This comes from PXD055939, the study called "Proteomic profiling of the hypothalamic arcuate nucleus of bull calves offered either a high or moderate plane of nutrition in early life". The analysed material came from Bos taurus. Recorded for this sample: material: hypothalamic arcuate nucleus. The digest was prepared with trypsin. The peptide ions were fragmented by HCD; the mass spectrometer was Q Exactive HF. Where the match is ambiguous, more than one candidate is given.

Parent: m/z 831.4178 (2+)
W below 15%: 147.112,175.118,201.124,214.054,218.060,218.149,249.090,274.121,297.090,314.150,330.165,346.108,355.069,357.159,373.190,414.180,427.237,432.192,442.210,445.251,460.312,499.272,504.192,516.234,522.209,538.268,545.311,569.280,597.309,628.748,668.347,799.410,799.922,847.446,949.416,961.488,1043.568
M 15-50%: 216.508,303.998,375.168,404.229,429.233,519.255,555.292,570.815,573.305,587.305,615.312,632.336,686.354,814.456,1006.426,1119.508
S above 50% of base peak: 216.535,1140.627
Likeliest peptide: LC(+57.02)TM(+15.99)PPVGTDLNTVK (prob. 0.90)
Mods: carbamidomethylation on C2 and oxidation on M4; Chemical formula: C70H120N18O24S2; Precursor error: +2.8 ppm; Cleavages seen: 6 of 14; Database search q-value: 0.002; Protein: Microtubule actin crosslinking factor 1 (MACF1, A0AAA9T0L5); Location: 6239-6253; Taxon: Bos taurus; Order taken from the database: L1-C2, P6-V7, G8-V14
Fragment assignments: y11 1140.63 | y11^2 570.82 | b3 375.17 | b2 274.12 | prec-CH4SO^2 799.41 | y1 147.11 | y10 1043.57 | b3-H2O 357.16 | y8 847.45 | b4-H2O 504.19 | internal TDL 330.17